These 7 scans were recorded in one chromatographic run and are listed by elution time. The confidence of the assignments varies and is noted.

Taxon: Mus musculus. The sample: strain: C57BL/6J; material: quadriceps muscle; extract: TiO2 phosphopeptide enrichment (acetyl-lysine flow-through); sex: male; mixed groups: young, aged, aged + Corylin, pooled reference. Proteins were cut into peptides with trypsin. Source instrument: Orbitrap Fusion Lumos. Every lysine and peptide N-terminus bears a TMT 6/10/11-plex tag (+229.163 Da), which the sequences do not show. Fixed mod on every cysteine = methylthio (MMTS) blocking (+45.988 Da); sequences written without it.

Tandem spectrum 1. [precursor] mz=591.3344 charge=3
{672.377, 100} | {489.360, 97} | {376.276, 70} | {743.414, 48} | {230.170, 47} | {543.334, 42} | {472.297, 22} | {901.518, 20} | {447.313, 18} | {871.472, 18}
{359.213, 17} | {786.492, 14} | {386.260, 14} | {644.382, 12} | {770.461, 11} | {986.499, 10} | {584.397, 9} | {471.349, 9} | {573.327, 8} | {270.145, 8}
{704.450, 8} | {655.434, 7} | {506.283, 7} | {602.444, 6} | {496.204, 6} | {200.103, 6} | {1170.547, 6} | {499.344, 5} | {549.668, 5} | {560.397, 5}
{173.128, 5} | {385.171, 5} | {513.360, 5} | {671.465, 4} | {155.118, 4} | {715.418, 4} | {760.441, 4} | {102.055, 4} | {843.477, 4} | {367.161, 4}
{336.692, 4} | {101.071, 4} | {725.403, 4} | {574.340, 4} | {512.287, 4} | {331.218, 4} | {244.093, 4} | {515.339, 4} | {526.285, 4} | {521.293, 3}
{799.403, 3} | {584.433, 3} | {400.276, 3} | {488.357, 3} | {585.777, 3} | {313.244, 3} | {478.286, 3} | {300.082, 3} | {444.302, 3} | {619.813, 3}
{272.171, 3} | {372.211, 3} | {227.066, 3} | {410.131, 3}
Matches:
1. ELAEAQDDS(-18.01)ILK (confidence 85%)
2. anything else (confidence 15%)
Calculated monoisotopic mass: 1770.9769 Da | Mass error: +2.5 ppm | Protein's organism: Mus musculus | Neutral mass: 1770.981 Da
What each peak is:
{672.377, 100} b4 | {489.360, 97} y2 | {376.276, 70} y1 | {743.414, 48} b5 | {230.170, 47} cleaved tag | {543.334, 42} b3 | {472.297, 22} b2 | {901.518, 20} y6 | {447.313, 18} none | {871.472, 18} b6
{359.213, 17} b1 | {786.492, 14} y5 | {386.260, 14} none | {644.382, 12} a4 | {770.461, 11} none | {986.499, 10} b7 | {584.397, 9} none | {471.349, 9} y2-H2O | {573.327, 8} none | {270.145, 8} none
{704.450, 8} none | {655.434, 7} none | {506.283, 7} y7-H2O²⁺ | {602.444, 6} y3 | {496.204, 6} none | {200.103, 6} int(AQ) | {1170.547, 6} b9 | {499.344, 5} none | {549.668, 5} none | {560.397, 5} none
{173.128, 5} none | {385.171, 5} none | {513.360, 5} none | {671.465, 4} y4 | {155.118, 4} none | {715.418, 4} a5 | {760.441, 4} none | {102.055, 4} imm. E | {843.477, 4} a6 | {367.161, 4} none
{336.692, 4} none | {101.071, 4} imm. Q | {725.403, 4} b5-H2O | {574.340, 4} none | {512.287, 4} none | {331.218, 4} a1 | {244.093, 4} int(QD) | {515.339, 4} a3 | {526.285, 4} none | {521.293, 3} none
{799.403, 3} none | {584.433, 3} y3-H2O | {400.276, 3} none | {488.357, 3} none | {585.777, 3} none | {313.244, 3} none | {478.286, 3} none | {300.082, 3} int(DDS(-18.01)) | {444.302, 3} a2 | {619.813, 3} none
{272.171, 3} none | {372.211, 3} none | {227.066, 3} none | {410.131, 3} none

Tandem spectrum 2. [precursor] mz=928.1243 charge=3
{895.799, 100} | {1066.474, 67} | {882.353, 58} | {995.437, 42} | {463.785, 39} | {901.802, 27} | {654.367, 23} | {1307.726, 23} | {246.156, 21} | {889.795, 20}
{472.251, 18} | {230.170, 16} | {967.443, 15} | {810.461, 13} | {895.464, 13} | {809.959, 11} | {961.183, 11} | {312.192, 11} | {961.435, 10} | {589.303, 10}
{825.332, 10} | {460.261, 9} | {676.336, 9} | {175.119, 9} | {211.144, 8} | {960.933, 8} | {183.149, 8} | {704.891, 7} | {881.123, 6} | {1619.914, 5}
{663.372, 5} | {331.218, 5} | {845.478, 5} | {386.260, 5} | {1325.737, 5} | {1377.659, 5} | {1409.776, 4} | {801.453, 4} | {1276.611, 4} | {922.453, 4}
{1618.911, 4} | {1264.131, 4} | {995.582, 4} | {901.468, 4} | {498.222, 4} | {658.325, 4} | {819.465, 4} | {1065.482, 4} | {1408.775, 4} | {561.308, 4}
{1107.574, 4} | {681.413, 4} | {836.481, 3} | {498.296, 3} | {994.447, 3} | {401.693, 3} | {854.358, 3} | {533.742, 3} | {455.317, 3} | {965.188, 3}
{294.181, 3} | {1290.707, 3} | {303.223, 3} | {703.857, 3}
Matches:
1. TQ(+0.98)ESCGIAPLT(+79.97)PSQSPKPEAR (confidence 90%)
Calculated monoisotopic mass: 2781.3484 Da | Mass error: +1.0 ppm | Protein's organism: Mus musculus | Neutral mass: 2781.351 Da
What each peak is:
{895.799, 100} none | {1066.474, 67} b8 | {882.353, 58} b6 | {995.437, 42} b7 | {463.785, 39} y6²⁺ | {901.802, 27} none | {654.367, 23} y10-H2O²⁺ | {1307.726, 23} y10-H2O | {246.156, 21} y2 | {889.795, 20} none
{472.251, 18} y4 | {230.170, 16} cleaved tag | {967.443, 15} a7 | {810.461, 13} y13-H3PO4²⁺+i | {895.464, 13} precursor-H3PO4³⁺ | {809.959, 11} y13-H3PO4²⁺ | {961.183, 11} none | {312.192, 11} none | {961.435, 10} none | {589.303, 10} b3
{825.332, 10} b5 | {460.261, 9} b2 | {676.336, 9} b4 | {175.119, 9} y1 | {211.144, 8} int(PL) | {960.933, 8} none | {183.149, 8} int(PL-CO) | {704.891, 7} y11-H3PO4²⁺ | {881.123, 6} none | {1619.914, 5} y13-H3PO4+i
{663.372, 5} y10²⁺ | {331.218, 5} b1 | {845.478, 5} y14-H3PO4²⁺ | {386.260, 5} none | {1325.737, 5} y10 | {1377.659, 5} none | {1409.776, 4} y11-H3PO4+i | {801.453, 4} none | {1276.611, 4} b10 | {922.453, 4} precursor-NH3³⁺
{1618.911, 4} y13-H3PO4 | {1264.131, 4} none | {995.582, 4} y7-H2O | {901.468, 4} none | {498.222, 4} none | {658.325, 4} b4-H2O | {819.465, 4} none | {1065.482, 4} none | {1408.775, 4} y11-H3PO4 | {561.308, 4} a3
{1107.574, 4} none | {681.413, 4} int(PKPE) | {836.481, 3} none | {498.296, 3} y7-H2O²⁺ | {994.447, 3} none | {401.693, 3} none | {854.358, 3} a6 | {533.742, 3} none | {455.317, 3} int(PK) | {965.188, 3} none
{294.181, 3} none | {1290.707, 3} none | {303.223, 3} a1 | {703.857, 3} none

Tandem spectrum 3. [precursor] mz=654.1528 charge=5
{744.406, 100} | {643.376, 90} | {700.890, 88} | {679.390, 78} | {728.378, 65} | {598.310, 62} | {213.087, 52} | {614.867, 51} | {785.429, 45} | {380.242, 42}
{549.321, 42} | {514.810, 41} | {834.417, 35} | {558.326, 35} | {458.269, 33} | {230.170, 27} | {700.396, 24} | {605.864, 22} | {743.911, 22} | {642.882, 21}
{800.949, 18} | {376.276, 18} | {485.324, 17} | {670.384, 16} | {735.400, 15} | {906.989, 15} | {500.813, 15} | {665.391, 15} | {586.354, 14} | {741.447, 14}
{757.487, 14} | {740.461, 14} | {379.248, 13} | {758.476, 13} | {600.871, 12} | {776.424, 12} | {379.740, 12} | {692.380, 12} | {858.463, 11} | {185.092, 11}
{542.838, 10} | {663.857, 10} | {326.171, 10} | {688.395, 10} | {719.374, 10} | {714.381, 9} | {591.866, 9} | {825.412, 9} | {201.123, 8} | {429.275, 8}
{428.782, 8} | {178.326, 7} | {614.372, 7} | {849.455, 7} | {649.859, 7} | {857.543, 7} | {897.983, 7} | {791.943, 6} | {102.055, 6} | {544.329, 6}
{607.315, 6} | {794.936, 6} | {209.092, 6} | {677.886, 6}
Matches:
1. GKDSSIS(+79.97)LEPDLSN(+0.98)GGSNIVPQRK (confidence 25%)
2. GKDSS(+79.97)ISLEPDLSNGGSNIVPQRK selected as M+1 (confidence 25%)
3. GKDSSIS(+79.97)LEPDLSNGGSN(+0.98)IVPQRK (confidence 20%)
4. GKDS(+79.97)SISLEPDLSNGGSNIVPQRK selected as M+1 (confidence 20%)
Protein's organism: Mus musculus | Neutral mass: 3265.728 Da
What each peak is (top candidate):
{744.406, 100} none | {643.376, 90} none | {700.890, 88} none | {679.390, 78} b9-H3PO4²⁺ | {728.378, 65} b9²⁺ | {598.310, 62} b7-H2O²⁺ | {213.087, 52} int(PD) | {614.867, 51} b8-H3PO4²⁺ | {785.429, 45} b11-H3PO4²⁺ | {380.242, 42} b3²⁺
{549.321, 42} none | {514.810, 41} b6-H2O²⁺ | {834.417, 35} b11²⁺ | {558.326, 35} b7-H3PO4²⁺ | {458.269, 33} b5-H2O²⁺ | {230.170, 27} cleaved tag | {700.396, 24} y11²⁺ | {605.864, 22} y9-NH3²⁺ | {743.911, 22} y12²⁺ | {642.882, 21} y10²⁺
{800.949, 18} none | {376.276, 18} y1 | {485.324, 17} y6²⁺ | {670.384, 16} none | {735.400, 15} y12-NH3²⁺ | {906.989, 15} none | {500.813, 15} none | {665.391, 15} none | {586.354, 14} none | {741.447, 14} none
{757.487, 14} y4 | {740.461, 14} y4-NH3 | {379.248, 13} y4²⁺ | {758.476, 13} none | {600.871, 12} none | {776.424, 12} none | {379.740, 12} none | {692.380, 12} none | {858.463, 11} none | {185.092, 11} int(PD-CO)
{542.838, 10} none | {663.857, 10} b8²⁺ | {326.171, 10} int(PDL) | {688.395, 10} none | {719.374, 10} b9-H2O²⁺ | {714.381, 9} none | {591.866, 9} none | {825.412, 9} b11-H2O²⁺ | {201.123, 8} int(SI) | {429.275, 8} none
{428.782, 8} y5²⁺ | {178.326, 7} none | {614.372, 7} y9²⁺ | {849.455, 7} y14-NH3²⁺ | {649.859, 7} none | {857.543, 7} none | {897.983, 7} y15-NH3²⁺ | {791.943, 6} y13-NH3²⁺ | {102.055, 6} imm. E | {544.329, 6} none
{607.315, 6} b7²⁺ | {794.936, 6} none | {209.092, 6} none | {677.886, 6} none

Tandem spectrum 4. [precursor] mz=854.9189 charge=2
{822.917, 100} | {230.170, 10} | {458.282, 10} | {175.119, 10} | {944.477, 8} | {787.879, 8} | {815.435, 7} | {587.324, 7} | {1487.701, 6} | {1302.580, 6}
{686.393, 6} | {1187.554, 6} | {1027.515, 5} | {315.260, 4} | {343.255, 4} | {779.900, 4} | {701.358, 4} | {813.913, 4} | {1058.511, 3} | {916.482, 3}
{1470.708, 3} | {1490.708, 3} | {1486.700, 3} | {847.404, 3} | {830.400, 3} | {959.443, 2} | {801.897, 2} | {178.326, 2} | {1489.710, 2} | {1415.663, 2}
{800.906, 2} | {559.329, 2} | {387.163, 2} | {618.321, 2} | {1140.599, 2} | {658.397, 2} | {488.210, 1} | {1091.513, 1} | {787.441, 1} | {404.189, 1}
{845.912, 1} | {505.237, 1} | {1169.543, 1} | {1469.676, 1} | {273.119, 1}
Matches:
1. IDEVEEM(+15.99)LTNN(+0.98)R (confidence 98%)
Calculated monoisotopic mass: 1707.8188 Da | Mass error: +2.6 ppm | Protein's organism: Mus musculus | Neutral mass: 1707.823 Da
What each peak is:
{822.917, 100} precursor-CH4SO²⁺ | {230.170, 10} cleaved tag | {458.282, 10} b2 | {175.119, 10} y1 | {944.477, 8} b6 | {787.879, 8} none | {815.435, 7} b5 | {587.324, 7} b3 | {1487.701, 6} none | {1302.580, 6} y11-CH4SO
{686.393, 6} b4 | {1187.554, 6} y10-CH4SO | {1027.515, 5} b7-CH4SO | {315.260, 4} a1 | {343.255, 4} b1 | {779.900, 4} none | {701.358, 4} y6-CH4SO | {813.913, 4} none | {1058.511, 3} y9-CH4SO | {916.482, 3} a6
{1470.708, 3} b11-CH4SO | {1490.708, 3} none | {1486.700, 3} none | {847.404, 3} none | {830.400, 3} y7-CH4SO | {959.443, 2} y8-CH4SO | {801.897, 2} none | {178.326, 2} none | {1489.710, 2} none | {1415.663, 2} none
{800.906, 2} none | {559.329, 2} a3 | {387.163, 2} y3-NH3 | {618.321, 2} y5 | {1140.599, 2} b8-CH4SO | {658.397, 2} a4 | {488.210, 1} y4-NH3 | {1091.513, 1} b7 | {787.441, 1} a5 | {404.189, 1} y3
{845.912, 1} precursor-H2O²⁺ | {505.237, 1} y4 | {1169.543, 1} none | {1469.676, 1} none | {273.119, 1} y2-NH3

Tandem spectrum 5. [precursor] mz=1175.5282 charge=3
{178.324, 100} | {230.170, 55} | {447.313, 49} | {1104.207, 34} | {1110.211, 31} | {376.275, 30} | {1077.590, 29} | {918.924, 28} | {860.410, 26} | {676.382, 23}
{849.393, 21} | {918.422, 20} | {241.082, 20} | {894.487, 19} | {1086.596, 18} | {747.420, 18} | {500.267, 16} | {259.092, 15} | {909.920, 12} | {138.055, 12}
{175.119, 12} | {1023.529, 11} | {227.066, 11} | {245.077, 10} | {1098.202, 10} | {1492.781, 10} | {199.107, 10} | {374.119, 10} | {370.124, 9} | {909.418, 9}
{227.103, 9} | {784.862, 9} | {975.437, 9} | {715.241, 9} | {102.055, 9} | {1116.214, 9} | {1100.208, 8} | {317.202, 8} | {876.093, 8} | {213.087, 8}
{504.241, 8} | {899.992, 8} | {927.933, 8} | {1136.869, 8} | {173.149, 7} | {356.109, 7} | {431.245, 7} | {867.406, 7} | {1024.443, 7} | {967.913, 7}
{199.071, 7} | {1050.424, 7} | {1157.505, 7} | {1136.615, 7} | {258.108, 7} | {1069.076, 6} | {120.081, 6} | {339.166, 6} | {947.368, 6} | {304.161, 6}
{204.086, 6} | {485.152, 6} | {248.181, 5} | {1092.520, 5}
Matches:
1. SNS(+79.97)FSDEREFSAPST(+79.97)PTGTLEFAGGDAK selected as M+1 (confidence 55%)
2. SNS(+79.97)FSDEREFSAPS(+79.97)TPTGTLEFAGGDAK selected as M+1 (confidence 20%)
3. SNSFS(+79.97)DEREFSAPST(+79.97)PTGTLEFAGGDAK selected as M+1 (confidence 5%)
4. anything else (confidence 20%)
Positional isomers that this scan does not fully resolve.
Neutral mass: 3523.563 Da (M+1 peak)
What each peak is (top candidate):
{178.324, 100} none | {230.170, 55} cleaved tag | {447.313, 49} y2 | {1104.207, 34} none | {1110.211, 31} none | {376.275, 30} y1 | {1077.590, 29} none | {918.924, 28} none | {860.410, 26} none | {676.382, 23} y5
{849.393, 21} b6-H3PO4 | {918.422, 20} none | {241.082, 20} none | {894.487, 19} y7 | {1086.596, 18} none | {747.420, 18} y6 | {500.267, 16} b3-H3PO4 | {259.092, 15} none | {909.920, 12} none | {138.055, 12} none
{175.119, 12} none | {1023.529, 11} y8 | {227.066, 11} none | {245.077, 10} none | {1098.202, 10} none | {1492.781, 10} y13 | {199.107, 10} none | {374.119, 10} none | {370.124, 9} none | {909.418, 9} none
{227.103, 9} none | {784.862, 9} b12-H3PO4²⁺ | {975.437, 9} none | {715.241, 9} none | {102.055, 9} imm. E | {1116.214, 9} none | {1100.208, 8} none | {317.202, 8} b1 | {876.093, 8} none | {213.087, 8} none
{504.241, 8} none | {899.992, 8} none | {927.933, 8} none | {1136.869, 8} none | {173.149, 7} none | {356.109, 7} none | {431.245, 7} b2 | {867.406, 7} none | {1024.443, 7} none | {967.913, 7} none
{199.071, 7} none | {1050.424, 7} none | {1157.505, 7} none | {1136.615, 7} y9 | {258.108, 7} none | {1069.076, 6} none | {120.081, 6} imm. F | {339.166, 6} none | {947.368, 6} b6 | {304.161, 6} none
{204.086, 6} none | {485.152, 6} none | {248.181, 5} none | {1092.520, 5} none

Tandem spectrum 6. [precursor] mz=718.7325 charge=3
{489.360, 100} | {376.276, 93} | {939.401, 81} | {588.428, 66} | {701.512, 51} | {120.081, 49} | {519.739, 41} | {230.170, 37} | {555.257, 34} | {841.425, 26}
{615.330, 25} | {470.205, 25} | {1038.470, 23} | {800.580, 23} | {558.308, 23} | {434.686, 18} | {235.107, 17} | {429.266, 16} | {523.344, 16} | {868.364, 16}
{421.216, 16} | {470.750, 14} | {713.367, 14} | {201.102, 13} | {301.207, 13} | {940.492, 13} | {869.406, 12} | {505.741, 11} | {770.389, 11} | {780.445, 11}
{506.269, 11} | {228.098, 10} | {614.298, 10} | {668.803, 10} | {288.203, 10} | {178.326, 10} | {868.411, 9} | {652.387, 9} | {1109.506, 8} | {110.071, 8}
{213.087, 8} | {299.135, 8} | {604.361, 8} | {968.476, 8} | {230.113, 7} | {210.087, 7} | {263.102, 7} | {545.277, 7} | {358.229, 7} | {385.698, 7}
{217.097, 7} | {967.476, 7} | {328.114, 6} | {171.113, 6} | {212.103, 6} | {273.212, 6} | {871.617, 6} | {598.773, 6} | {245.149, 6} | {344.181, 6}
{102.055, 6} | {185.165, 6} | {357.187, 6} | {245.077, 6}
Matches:
1. AEN(+0.98)S(+79.97)VGAVASSAVLVIK (confidence 90%)
Calculated monoisotopic mass: 2153.1750 Da | Mass error: +0.3 ppm | Protein's organism: Mus musculus | Neutral mass: 2153.176 Da
What each peak is:
{489.360, 100} y2 | {376.276, 93} y1 | {939.401, 81} b7 | {588.428, 66} y3 | {701.512, 51} y4 | {120.081, 49} none | {519.739, 41} none | {230.170, 37} cleaved tag | {555.257, 34} none | {841.425, 26} b7-H3PO4
{615.330, 25} none | {470.205, 25} none | {1038.470, 23} b8 | {800.580, 23} y5 | {558.308, 23} none | {434.686, 18} none | {235.107, 17} none | {429.266, 16} none | {523.344, 16} y8²⁺ | {868.364, 16} b6
{421.216, 16} none | {470.750, 14} none | {713.367, 14} b5-H3PO4 | {201.102, 13} none | {301.207, 13} b1 | {940.492, 13} b8-H3PO4 | {869.406, 12} none | {505.741, 11} none | {770.389, 11} b6-H3PO4 | {780.445, 11} none
{506.269, 11} none | {228.098, 10} none | {614.298, 10} b4-H3PO4 | {668.803, 10} none | {288.203, 10} none | {178.326, 10} none | {868.411, 9} none | {652.387, 9} none | {1109.506, 8} b9 | {110.071, 8} none
{213.087, 8} none | {299.135, 8} none | {604.361, 8} none | {968.476, 8} none | {230.113, 7} none | {210.087, 7} none | {263.102, 7} none | {545.277, 7} b3 | {358.229, 7} none | {385.698, 7} none
{217.097, 7} none | {967.476, 7} none | {328.114, 6} none | {171.113, 6} int(AV) | {212.103, 6} none | {273.212, 6} a1 | {871.617, 6} y6 | {598.773, 6} none | {245.149, 6} none | {344.181, 6} none
{102.055, 6} imm. E | {185.165, 6} none | {357.187, 6} none | {245.077, 6} int(EN(+0.98))

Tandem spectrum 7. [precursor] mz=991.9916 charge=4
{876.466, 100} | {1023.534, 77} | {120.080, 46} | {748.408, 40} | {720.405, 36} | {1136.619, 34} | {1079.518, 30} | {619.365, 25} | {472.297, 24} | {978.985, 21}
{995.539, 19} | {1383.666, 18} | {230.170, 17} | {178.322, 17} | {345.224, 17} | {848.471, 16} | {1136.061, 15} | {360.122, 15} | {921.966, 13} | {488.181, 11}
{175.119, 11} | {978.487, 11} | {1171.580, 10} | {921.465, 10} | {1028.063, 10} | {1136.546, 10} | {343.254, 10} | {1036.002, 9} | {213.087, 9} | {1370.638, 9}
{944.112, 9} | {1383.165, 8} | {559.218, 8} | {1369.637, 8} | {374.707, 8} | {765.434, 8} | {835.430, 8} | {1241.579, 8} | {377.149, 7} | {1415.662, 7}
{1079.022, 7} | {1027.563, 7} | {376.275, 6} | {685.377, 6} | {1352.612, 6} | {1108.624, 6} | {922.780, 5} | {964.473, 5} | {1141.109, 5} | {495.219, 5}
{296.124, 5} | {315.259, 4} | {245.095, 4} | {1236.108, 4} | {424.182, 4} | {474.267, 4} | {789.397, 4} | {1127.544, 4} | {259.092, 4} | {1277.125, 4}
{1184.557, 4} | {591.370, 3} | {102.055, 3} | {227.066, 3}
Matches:
1. IEFEQFLPMMQAISN(+0.98)NKDQGGYEDFVEGLR (confidence 60%)
2. IEFEQFLPMMQAISNN(+0.98)KDQGGYEDFVEGLR (confidence 40%)
Positional isomers that this scan does not fully resolve.
Protein's organism: Mus musculus | Neutral mass: 3963.937 Da
What each peak is (top candidate):
{876.466, 100} b5 | {1023.534, 77} b6 | {120.080, 46} imm. F | {748.408, 40} b4 | {720.405, 36} y6 | {1136.619, 34} b7 | {1079.518, 30} y17²⁺ | {619.365, 25} b3 | {472.297, 24} b2 | {978.985, 21} y15²⁺+i
{995.539, 19} a6 | {1383.666, 18} none | {230.170, 17} cleaved tag | {178.322, 17} none | {345.224, 17} y3 | {848.471, 16} a5 | {1136.061, 15} y18²⁺ | {360.122, 15} none | {921.966, 13} y14²⁺+i | {488.181, 11} none
{175.119, 11} y1 | {978.487, 11} y15²⁺ | {1171.580, 10} y19²⁺ | {921.465, 10} y14²⁺ | {1028.063, 10} none | {1136.546, 10} none | {343.254, 10} b1 | {1036.002, 9} y16²⁺ | {213.087, 9} none | {1370.638, 9} y12+i
{944.112, 9} none | {1383.165, 8} none | {559.218, 8} none | {1369.637, 8} y12 | {374.707, 8} none | {765.434, 8} none | {835.430, 8} y7 | {1241.579, 8} y11 | {377.149, 7} none | {1415.662, 7} none
{1079.022, 7} none | {1027.563, 7} none | {376.275, 6} none | {685.377, 6} none | {1352.612, 6} y12-NH3 | {1108.624, 6} a7 | {922.780, 5} none | {964.473, 5} y8 | {1141.109, 5} none | {495.219, 5} none
{296.124, 5} none | {315.259, 4} a1 | {245.095, 4} none | {1236.108, 4} none | {424.182, 4} none | {474.267, 4} y4 | {789.397, 4} none | {1127.544, 4} y9 | {259.092, 4} none | {1277.125, 4} none
{1184.557, 4} y10 | {591.370, 3} a3 | {102.055, 3} imm. E | {227.066, 3} none